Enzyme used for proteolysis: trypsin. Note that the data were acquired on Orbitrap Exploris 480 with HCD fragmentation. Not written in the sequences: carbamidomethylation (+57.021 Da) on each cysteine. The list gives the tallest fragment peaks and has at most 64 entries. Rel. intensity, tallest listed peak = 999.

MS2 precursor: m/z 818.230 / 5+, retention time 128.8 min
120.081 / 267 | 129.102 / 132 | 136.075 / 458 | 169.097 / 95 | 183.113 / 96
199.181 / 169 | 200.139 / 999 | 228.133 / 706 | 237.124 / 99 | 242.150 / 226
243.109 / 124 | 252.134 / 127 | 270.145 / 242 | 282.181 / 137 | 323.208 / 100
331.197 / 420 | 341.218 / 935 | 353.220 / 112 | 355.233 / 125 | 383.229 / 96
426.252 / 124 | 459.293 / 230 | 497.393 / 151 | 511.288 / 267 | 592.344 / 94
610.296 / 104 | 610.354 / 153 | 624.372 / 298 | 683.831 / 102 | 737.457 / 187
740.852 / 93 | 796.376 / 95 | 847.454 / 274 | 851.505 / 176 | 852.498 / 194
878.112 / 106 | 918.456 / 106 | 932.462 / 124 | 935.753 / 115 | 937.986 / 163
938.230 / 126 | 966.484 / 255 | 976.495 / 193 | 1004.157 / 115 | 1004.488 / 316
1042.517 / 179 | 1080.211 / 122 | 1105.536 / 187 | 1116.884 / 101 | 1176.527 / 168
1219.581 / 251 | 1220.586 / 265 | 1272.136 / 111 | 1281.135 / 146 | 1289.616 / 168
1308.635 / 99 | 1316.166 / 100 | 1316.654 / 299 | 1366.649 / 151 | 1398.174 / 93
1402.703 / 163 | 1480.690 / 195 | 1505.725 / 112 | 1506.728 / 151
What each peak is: 331.20 -> y3 +PSK; 459.29 -> y4 +K; 847.45 -> y8; 976.50 -> y9 +E; 1105.54 -> y10 +E; 1219.58 -> y11 +N; 610.30 -> y11^2+; 1366.65 -> y12 +F; 683.83 -> y12^2+; 1480.69 -> y13 +N; 740.85 -> y13^2+; 1316.17 -> y23^2+; 1505.73 -> y26^2+ +DTY; 1004.16 -> y26^3+; 228.13 -> b2 +NL; 341.22 -> b3 +L; 610.35 -> b6 +PAT; 851.51 -> b8 +LQ; 129.10 -> y1-H2O; 796.38 -> y14-NH3^2+; 1272.14 -> y22-NH3^2+; 323.21 -> b3-H2O; 592.34 -> b6-H2O; 200.14 -> a2; 169.10 -> internal PA; 242.15 -> internal LQ; 243.11 -> internal QN; 252.13 -> internal PAT-H2O; 270.15 -> internal PAT; 282.18 -> internal LPA; 355.23 -> internal LQL; 383.23 -> internal LPAT; 511.29 -> internal PATLQ; 624.37 -> internal PATLQL; 120.08 -> Imm-F; 136.08 -> Imm-Y; 1004.49 -> y26^3+ 13C; 1220.59 -> y11 13C
Best match: NLLPATLQLIDTYASFTRAYLLQNFNEEGTTEKPSK (very likely)
PTMs: none
Chemical formula: C184H288N46O59
Theoretical neutral mass: 4086.0950 Da